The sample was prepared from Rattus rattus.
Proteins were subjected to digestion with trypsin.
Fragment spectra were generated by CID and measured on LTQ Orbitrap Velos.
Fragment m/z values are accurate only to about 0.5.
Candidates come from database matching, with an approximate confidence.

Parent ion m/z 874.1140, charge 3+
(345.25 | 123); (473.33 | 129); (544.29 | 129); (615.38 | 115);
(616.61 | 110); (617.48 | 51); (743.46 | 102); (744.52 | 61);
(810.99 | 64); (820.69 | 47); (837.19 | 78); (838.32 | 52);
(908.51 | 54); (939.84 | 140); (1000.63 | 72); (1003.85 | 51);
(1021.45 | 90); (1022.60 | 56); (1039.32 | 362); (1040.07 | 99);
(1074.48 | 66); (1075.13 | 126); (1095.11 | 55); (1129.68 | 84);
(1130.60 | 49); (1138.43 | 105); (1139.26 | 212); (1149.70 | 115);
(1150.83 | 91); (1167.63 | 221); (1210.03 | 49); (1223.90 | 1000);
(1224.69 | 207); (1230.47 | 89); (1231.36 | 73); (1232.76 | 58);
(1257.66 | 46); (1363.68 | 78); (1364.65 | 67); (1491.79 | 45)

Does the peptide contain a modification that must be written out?
Yes. On the peptide: an iTRAQ 8-plex tag on the N-terminus and oxidation on M5.

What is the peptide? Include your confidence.
(+304.21)-EQAQM(+15.99)LQTLQEQEQAAQGLR (very strong)

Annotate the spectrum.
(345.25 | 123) [y3+]; (473.33 | 129) [y4+]; (544.29 | 129) [y5+]; (615.38 | 115) [y6+];
(616.61 | 110) [?]; (617.48 | 51) [?]; (743.46 | 102) [y7+]; (744.52 | 61) [y7+ 13C];
(810.99 | 64) [b11++]; (820.69 | 47) [?]; (837.19 | 78) [?]; (838.32 | 52) [?];
(908.51 | 54) [b5+]; (939.84 | 140) [b13++]; (1000.63 | 72) [y9+]; (1003.85 | 51) [?];
(1021.45 | 90) [b6+]; (1022.60 | 56) [b6+ 13C]; (1039.32 | 362) [b15++]; (1040.07 | 99) [?];
(1074.48 | 66) [b16++]; (1075.13 | 126) [?]; (1095.11 | 55) [?]; (1129.68 | 84) [y10+];
(1130.60 | 49) [y10+ 13C]; (1138.43 | 105) [b17++]; (1139.26 | 212) [?]; (1149.70 | 115) [b7+];
(1150.83 | 91) [b7+ 13C]; (1167.63 | 221) [?]; (1210.03 | 49) [?]; (1223.90 | 1000) [b19++];
(1224.69 | 207) [?]; (1230.47 | 89) [?]; (1231.36 | 73) [?]; (1232.76 | 58) [b8-H2O+];
(1257.66 | 46) [y11+]; (1363.68 | 78) [b9+]; (1364.65 | 67) [b9+ 13C]; (1491.79 | 45) [b10+]

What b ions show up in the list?
b5, b6, b7, b9, b10, b11, b13, b15, b16, b17 and b19.

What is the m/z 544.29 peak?
mz=544.29; ion=y5+; description=the last 5 residues (AQGLR), charge 1+

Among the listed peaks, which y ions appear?
y3, y4, y5, y6, y7, y9, y10 and y11.

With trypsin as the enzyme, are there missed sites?
No, none.